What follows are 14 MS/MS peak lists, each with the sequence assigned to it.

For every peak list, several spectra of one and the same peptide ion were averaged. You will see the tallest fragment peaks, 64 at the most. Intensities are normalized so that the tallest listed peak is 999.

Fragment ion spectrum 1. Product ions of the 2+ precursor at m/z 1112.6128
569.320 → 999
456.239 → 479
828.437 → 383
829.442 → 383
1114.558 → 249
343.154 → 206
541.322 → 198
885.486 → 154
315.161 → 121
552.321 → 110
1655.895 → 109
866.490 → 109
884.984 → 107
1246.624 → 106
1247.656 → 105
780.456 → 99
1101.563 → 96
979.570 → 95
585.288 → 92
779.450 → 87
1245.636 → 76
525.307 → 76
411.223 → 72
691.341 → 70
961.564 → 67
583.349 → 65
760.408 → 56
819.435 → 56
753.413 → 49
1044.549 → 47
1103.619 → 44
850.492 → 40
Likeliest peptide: DGGLLLPLSLGSGGSGGDVQALLK, probability 0.90
Elemental formula: C97H166N26O33; Order not fixed by the main ion series: D1-L4, P7-L8, G11-S12, G14-K24
Annotation:
315.161  a4
343.154  b4
456.239  b5
541.322  a6
569.320  b6
779.450  b8
819.435  y18-H2O 2+
828.437  y18 2+
866.490  b9
884.984  y19 2+
885.486  y19 2+ 13C
961.564  b10-H2O
979.570  b10
1044.549  y11
1101.563  y12
1103.619  precursor-H2O 2+
1245.636  y14
1246.624  y14 13C
1655.895  y18

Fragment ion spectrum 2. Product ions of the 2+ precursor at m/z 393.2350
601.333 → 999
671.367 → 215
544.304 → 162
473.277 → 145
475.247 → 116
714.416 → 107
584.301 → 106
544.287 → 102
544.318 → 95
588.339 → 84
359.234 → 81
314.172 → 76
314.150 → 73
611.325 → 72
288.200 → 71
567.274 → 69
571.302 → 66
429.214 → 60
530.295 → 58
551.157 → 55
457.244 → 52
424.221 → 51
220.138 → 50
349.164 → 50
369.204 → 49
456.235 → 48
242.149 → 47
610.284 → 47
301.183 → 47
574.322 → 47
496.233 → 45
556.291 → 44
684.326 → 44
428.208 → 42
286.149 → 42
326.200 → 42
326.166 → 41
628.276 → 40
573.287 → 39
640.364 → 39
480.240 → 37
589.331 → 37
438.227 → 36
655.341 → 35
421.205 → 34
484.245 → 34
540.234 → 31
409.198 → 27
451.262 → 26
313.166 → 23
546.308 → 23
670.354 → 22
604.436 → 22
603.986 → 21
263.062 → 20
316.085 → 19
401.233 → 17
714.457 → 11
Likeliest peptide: ALGANAIR, probability 0.99
Elemental formula: C33H60N12O10; Order not fixed by the main ion series: none
Annotation:
242.149  b3
288.200  y2
359.234  y3
473.277  y4
480.240  b6-H2O
544.318  y5
584.301  y6-NH3
601.333  y6
611.325  b7
714.416  y7

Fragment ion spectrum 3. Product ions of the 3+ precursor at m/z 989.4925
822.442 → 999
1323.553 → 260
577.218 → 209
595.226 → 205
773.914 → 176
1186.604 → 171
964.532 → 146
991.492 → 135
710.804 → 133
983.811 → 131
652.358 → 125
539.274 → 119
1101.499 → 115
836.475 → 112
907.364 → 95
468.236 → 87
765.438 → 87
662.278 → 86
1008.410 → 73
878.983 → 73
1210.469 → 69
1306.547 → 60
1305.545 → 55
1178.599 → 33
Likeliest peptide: DSTGSFPSQTSDLPPPTSSLQALLAAYSK, probability 0.90
Elemental formula: C130H204N32O47; Order not fixed by the main ion series: D1-F6, P7-Q9, S11-D12, P15-L20, A26-K29
Annotation:
468.236  y4
539.274  y5
577.218  b6-H2O
595.226  b6
652.358  y6
765.438  y7
773.914  y15 2+
822.442  y16 2+
836.475  y8
878.983  y17 2+
907.364  b9
964.532  y9
983.811  precursor-NH3 3+
1008.410  b10
1186.604  y23 2+
1210.469  b12
1305.545  b13-H2O
1306.547  b13-H2O 13C
1323.553  b13

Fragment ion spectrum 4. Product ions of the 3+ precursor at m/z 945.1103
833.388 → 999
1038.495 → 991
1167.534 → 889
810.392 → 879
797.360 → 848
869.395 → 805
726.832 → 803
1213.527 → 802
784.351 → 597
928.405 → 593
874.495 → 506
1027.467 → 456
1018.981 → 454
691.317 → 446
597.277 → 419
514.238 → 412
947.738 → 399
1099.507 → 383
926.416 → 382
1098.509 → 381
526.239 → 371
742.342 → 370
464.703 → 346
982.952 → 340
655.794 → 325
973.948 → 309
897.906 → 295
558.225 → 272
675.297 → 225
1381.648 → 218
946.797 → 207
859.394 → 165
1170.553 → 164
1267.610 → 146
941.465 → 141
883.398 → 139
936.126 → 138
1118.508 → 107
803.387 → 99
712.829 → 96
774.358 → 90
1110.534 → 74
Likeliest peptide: AHYDALADAVADPAAN(+0.98)VEGLAAEASEYK, probability 0.99
Elemental formula: C123H185N31O46; Order not fixed by the main ion series: A1-A5, L6-A7, D8-A9, G19-A21, A22-E23, S25-K28
Annotation:
464.703  b9 2+
514.238  b10 2+
526.239  y4
558.225  b5
597.277  y5
655.794  b13 2+
691.317  b14 2+
726.832  b15 2+
742.342  b7
784.351  b16 2+
797.360  y7
859.394  y17-H2O 2+
928.405  b9
1018.981  b21 2+
1027.467  b10
1038.495  y10
1098.509  b11
1099.507  b11 13C
1167.534  y11
1213.527  b12

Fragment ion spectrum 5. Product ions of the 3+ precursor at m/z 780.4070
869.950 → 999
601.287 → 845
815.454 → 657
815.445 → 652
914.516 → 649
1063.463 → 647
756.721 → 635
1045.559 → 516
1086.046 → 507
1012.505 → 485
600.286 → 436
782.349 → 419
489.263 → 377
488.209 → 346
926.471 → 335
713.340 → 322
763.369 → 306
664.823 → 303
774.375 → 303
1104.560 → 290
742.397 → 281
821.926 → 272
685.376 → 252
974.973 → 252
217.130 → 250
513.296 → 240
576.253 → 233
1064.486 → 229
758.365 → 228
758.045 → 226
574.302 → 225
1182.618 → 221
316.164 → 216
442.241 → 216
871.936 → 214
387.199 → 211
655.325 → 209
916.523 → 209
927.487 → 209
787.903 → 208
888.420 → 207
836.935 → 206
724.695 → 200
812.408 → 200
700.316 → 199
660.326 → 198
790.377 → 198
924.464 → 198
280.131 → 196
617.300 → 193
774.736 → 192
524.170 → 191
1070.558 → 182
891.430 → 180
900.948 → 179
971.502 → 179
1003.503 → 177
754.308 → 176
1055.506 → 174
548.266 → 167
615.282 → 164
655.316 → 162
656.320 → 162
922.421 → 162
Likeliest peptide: APFGDLPSSAITMHVVVQPSSAK, probability 0.85
Elemental formula: C104H167N27O32S; Order not fixed by the main ion series: G4-D5, P7-T12, M13-H14, V17-Q18, P19-K23
Annotation:
316.164  b3
488.209  b5
489.263  y5
600.286  y6-NH3
601.287  b6
713.340  b14 2+
756.721  y22 3+
774.736  precursor-NH3 3+
812.408  b16 2+
815.454  y8
869.950  y17 2+
914.516  y9
926.471  y18 2+
1003.503  y20-H2O 2+
1012.505  y20 2+
1086.046  y21 2+
1182.618  y11

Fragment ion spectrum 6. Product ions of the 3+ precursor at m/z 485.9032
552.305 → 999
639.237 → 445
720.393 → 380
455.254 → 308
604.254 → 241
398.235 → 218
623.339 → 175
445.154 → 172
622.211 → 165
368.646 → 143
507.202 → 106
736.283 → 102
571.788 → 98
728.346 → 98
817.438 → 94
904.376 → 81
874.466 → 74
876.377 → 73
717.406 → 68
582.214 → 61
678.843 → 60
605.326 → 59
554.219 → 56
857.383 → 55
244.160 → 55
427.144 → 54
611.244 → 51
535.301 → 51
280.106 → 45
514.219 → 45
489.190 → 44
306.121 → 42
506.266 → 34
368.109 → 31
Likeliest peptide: C(+57.02)FHHGPPAPGPGPK, probability 0.99
Elemental formula: C66H94N20O16S; Order not fixed by the main ion series: C1-H3, P11-G12, P13-K14
Annotation:
244.160  y2
280.106  a2
368.646  b6 2+
398.235  y4
427.144  b3-H2O
445.154  b3
455.254  y5
506.266  y11 2+
552.305  y6
554.219  a4
582.214  b4
611.244  a5
623.339  y7
639.237  b5
720.393  y8
728.346  precursor 2+
736.283  b6
817.438  y9
874.466  y10
876.377  a8
904.376  b8

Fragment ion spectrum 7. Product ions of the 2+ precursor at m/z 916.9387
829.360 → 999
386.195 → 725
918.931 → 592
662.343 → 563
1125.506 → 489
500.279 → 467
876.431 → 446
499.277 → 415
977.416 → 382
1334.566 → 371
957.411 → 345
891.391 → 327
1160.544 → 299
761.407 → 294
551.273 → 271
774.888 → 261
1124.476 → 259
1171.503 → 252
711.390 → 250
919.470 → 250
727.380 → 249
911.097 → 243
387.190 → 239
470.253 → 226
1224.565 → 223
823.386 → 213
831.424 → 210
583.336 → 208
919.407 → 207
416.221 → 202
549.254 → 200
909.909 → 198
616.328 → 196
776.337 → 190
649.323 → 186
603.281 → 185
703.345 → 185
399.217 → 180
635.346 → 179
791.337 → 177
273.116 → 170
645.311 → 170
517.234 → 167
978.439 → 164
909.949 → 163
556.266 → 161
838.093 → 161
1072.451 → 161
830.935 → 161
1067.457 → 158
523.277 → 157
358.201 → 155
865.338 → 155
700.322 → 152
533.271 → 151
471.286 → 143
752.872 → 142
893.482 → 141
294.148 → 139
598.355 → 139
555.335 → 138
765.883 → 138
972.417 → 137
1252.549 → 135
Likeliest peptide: ASNLIYVDQPTGTGFSY, probability 0.90
Elemental formula: C83H121N19O28; Order not fixed by the main ion series: A1-N3, P10-Y17
Annotation:
273.116  b3
358.201  a4
386.195  b4
471.286  a5
499.277  b5
645.311  b6-NH3
662.343  b6
761.407  b7
829.360  y8
876.431  b8
957.411  y9
1072.451  y10
1171.503  y11
1334.566  y12

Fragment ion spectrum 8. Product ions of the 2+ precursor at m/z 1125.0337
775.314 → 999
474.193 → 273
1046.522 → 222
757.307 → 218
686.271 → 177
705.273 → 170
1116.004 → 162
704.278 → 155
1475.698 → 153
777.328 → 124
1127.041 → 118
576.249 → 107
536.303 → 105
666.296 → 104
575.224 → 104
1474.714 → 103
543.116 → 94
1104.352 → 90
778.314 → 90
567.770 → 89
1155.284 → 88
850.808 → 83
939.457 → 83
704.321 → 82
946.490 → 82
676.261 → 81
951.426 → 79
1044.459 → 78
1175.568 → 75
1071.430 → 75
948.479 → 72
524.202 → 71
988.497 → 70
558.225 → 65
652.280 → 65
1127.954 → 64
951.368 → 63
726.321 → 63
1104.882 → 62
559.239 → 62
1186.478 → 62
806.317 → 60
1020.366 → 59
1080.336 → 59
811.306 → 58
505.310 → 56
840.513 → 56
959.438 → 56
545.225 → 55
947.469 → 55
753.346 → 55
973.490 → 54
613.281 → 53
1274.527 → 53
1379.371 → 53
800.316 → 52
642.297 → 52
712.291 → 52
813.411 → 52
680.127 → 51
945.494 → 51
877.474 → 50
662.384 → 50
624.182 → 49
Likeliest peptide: DC(+57.02)VVTEAPTTETPNAQSTSIK, probability 0.90
Elemental formula: C92H153N25O38S; Order not fixed by the main ion series: D1-V4, T5-E6, P8-T10, T12-K21
Annotation:
474.193  b4
686.271  b6-H2O
704.278  b6
757.307  b7-H2O
775.314  b7
1046.522  y10
1116.004  precursor-H2O 2+
1175.568  y11
1474.714  y14
1475.698  y14 13C

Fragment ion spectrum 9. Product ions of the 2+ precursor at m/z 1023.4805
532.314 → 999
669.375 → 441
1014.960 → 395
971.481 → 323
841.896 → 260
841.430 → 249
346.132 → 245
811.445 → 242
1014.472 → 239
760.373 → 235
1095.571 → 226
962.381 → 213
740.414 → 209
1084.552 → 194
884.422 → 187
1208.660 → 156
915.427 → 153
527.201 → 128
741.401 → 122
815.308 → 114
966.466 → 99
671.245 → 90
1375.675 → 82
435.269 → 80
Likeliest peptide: DTFYGSSGFLC(+57.02)AAHPIFR, probability 0.99
Elemental formula: C94H132N24O26S; Order not fixed by the main ion series: D1-T2, G5-S6, S7-G8, I16-R18
Annotation:
346.132  b3-H2O
435.269  y3
527.201  b4
532.314  y4
669.375  y5
671.245  b6
740.414  y6
760.373  y14 2+
811.445  y7
815.308  b8
841.896  y15 2+
915.427  y16 2+
962.381  b9
971.481  y8
1014.472  precursor-H2O 2+
1014.960  precursor-NH3 2+
1084.552  y9
1375.675  y12

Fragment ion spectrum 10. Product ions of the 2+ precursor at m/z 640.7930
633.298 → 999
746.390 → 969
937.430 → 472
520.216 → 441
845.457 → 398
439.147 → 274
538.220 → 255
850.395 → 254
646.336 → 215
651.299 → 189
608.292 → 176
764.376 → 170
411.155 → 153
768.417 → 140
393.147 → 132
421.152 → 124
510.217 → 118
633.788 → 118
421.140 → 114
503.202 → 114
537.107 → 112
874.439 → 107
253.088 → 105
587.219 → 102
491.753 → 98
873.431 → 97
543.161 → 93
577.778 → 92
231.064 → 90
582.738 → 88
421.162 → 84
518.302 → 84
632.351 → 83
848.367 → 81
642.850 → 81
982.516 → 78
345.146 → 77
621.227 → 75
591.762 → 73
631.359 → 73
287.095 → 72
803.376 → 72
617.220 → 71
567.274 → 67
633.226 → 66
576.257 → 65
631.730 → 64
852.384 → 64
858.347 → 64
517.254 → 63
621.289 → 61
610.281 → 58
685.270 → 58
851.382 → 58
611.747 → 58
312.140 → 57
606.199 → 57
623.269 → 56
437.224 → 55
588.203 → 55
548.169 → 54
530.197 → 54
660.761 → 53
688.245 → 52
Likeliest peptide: DDLSGM(+15.99)QLSGNK, probability 0.90
Elemental formula: C50H85N15O22S; Order not fixed by the main ion series: G5-M6, L8-K12
Annotation:
231.064  b2
517.254  y10-NH3 2+
518.302  y5
617.220  b6-H2O
646.336  y6
850.395  y8
858.347  b8-H2O
873.431  y9-CH4SO
874.439  y9-CH4SO 13C
937.430  y9

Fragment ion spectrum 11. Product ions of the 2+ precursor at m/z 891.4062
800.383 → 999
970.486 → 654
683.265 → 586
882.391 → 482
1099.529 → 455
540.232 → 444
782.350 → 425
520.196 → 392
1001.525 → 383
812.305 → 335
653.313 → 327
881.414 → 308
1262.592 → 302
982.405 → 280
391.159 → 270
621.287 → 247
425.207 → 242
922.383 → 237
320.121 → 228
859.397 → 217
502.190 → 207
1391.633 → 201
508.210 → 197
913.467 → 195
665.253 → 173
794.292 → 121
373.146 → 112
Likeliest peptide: AM(+15.99)TAEYEGIFLDYSR, probability 0.99
Elemental formula: C79H116N18O27S; Order not fixed by the main ion series: A1-M2, Y13-R15
Annotation:
320.121  b3
373.146  b4-H2O
391.159  b4
425.207  y3
502.190  b5-H2O
520.196  b5
540.232  y4
653.313  y5
665.253  b6-H2O
683.265  b6
782.350  y13 2+
794.292  b7-H2O
800.383  y6
812.305  b7
859.397  precursor-CH4SO 2+
882.391  precursor-H2O 2+
913.467  y7
970.486  y8
982.405  b9
1099.529  y9
1262.592  y10
1391.633  y11

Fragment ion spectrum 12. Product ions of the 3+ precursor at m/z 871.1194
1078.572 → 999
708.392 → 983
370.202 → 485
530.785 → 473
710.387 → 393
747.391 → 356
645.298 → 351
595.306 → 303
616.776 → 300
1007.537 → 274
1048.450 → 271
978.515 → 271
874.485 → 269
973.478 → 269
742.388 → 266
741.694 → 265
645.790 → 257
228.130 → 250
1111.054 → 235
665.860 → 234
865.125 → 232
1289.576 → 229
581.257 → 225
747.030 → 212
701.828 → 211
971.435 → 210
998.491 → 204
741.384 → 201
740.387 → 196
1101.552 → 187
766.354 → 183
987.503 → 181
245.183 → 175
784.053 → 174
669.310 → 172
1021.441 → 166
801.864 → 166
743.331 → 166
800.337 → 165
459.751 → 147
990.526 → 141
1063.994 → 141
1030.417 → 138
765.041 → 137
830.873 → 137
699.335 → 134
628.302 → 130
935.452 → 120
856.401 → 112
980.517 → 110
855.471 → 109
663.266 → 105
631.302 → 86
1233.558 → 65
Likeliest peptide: AAVQPQLPTTAPATYNDPGTMLAGLL, probability 0.90
Elemental formula: C116H187N29O37S; Order not fixed by the main ion series: A1-Q4, P5-Q6, P8-T10, P12-Y15, D17-G24
Annotation:
245.183  y2
370.202  b4
595.306  b6
708.392  b7
987.503  y10
1007.537  b10
1078.572  b11
1101.552  y11

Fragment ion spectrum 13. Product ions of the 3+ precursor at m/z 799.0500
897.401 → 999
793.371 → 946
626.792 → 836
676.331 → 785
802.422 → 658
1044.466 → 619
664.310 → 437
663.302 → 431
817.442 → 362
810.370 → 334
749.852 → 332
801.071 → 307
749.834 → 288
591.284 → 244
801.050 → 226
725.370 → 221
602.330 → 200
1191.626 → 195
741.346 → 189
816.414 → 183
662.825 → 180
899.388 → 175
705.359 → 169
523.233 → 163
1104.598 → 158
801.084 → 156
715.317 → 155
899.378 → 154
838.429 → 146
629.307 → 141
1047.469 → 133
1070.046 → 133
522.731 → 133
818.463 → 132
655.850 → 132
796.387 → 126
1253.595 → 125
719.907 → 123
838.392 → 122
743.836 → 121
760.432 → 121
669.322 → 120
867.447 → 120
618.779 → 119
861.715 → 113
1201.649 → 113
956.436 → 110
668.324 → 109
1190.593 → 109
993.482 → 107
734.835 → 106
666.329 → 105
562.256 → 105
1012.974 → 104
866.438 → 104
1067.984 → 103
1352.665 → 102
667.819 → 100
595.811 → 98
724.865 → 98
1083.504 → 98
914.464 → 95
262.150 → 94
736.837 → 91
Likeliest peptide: APDYLHVIGNGDVFSFTDWNK, probability 0.99
Elemental formula: C111H155N27O33; Order not fixed by the main ion series: A1-V7, N10-D12, D18-W19, N20-K21
Annotation:
522.731  y8 2+
523.233  y8 2+ 13C
562.256  y4
626.792  b12 2+
663.302  y5
667.819  b13-NH3 2+
668.324  b13-NH3 2+ 13C
676.331  b13 2+
715.317  y12 2+
741.346  b14-NH3 2+
743.836  y13 2+
749.852  b14 2+
793.371  b15 2+
796.387  b7
810.370  y6
897.401  y7
1044.466  y8
1067.984  b19 2+

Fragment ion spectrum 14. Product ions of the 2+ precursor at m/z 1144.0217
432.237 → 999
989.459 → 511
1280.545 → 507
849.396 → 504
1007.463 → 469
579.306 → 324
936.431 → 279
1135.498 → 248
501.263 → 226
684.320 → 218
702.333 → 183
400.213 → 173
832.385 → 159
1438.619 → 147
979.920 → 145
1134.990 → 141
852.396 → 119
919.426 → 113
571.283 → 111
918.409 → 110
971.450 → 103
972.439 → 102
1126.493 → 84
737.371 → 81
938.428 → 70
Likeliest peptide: ASVAATSNFSAPSDEDSAFPTSK, probability 0.99
Elemental formula: C97H147N25O39; Order not fixed by the main ion series: A1-A4, S7-N8, P12-E15, S17-A18, P20-K23
Annotation:
400.213  b5
432.237  y4
501.263  b6
579.306  y5
684.320  b8-H2O
702.333  b8
737.371  y7
849.396  b9
852.396  y8
918.409  b10-H2O
919.426  b10-H2O 13C
936.431  b10
979.920  y19 2+
989.459  b11-H2O
1007.463  b11
1134.990  precursor-H2O 2+
1135.498  precursor-NH3 2+
1280.545  y12
1438.619  y14

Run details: The sample derives from Zea mays. Ions fragmented via CID.